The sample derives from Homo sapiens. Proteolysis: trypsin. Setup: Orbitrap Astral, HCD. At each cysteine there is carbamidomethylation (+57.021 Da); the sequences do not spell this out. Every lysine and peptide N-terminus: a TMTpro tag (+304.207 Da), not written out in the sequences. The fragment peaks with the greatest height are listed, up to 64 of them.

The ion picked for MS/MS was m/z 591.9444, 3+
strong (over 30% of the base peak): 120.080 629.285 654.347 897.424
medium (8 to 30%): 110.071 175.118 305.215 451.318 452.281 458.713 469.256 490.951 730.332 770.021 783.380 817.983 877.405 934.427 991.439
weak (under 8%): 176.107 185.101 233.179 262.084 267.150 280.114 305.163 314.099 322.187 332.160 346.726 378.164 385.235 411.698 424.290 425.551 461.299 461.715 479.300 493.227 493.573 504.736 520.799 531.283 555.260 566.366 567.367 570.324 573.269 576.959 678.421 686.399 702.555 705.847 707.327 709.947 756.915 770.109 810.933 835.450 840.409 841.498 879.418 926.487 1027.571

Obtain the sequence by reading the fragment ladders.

The uncharged mass of the precursor at m/z 591.9444 (3+) is 1772.811 Da.

Beginning at water plus a proton (19.018), read the y ions from the C-terminus:
y1 175.118: +156.100 = R
y2 322.187: +147.069 = F
y3 469.256: +147.069 = F
y4 629.285: +160.029 = C(+57.02)
y5 730.332: +101.047 = T
y6 877.405: +147.073 = F
y7 934.427: +57.022 = G
y8 991.439: +57.012 = G
Subtracting the last y ion from MH+: 782.38 = a stretch that the mass alone does not identify

Start at 1.007 (a proton) and follow the b series from the N-terminus:
b1 452.281: +451.274 = F with the terminal +304.21
b3 654.347: +202.066 = a gap (could be A + M, or D + S, in either order)
b4 783.380: +129.033 = E
b5 840.409: +57.029 = G
b6 897.424: +57.015 = G

Result: F[202.066]EGGFTCFFR, incomplete where a mass is shown.

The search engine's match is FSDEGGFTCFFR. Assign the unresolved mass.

202.066: SD, 202.059 by calculation
Total: 1772.815 Da calculated, 1772.811 Da from the precursor.

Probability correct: 99%
Peak labels: 120.08 -> immonium F, 654.35 -> b3, 897.42 -> b6, 629.29 -> y4, 452.28 -> b1, 730.33 -> y5, 469.26 -> y3, 991.44 -> y8, 305.22 -> cleaved tag, 783.38 -> b4, 458.71 -> y7-H2O++, 877.41 -> y6, 175.12 -> y1, 934.43 -> y7, 840.41 -> b5, 262.08 -> int(TC), 322.19 -> y2, 879.42 -> b6-H2O, 424.29 -> a1, 305.16 -> y2-NH3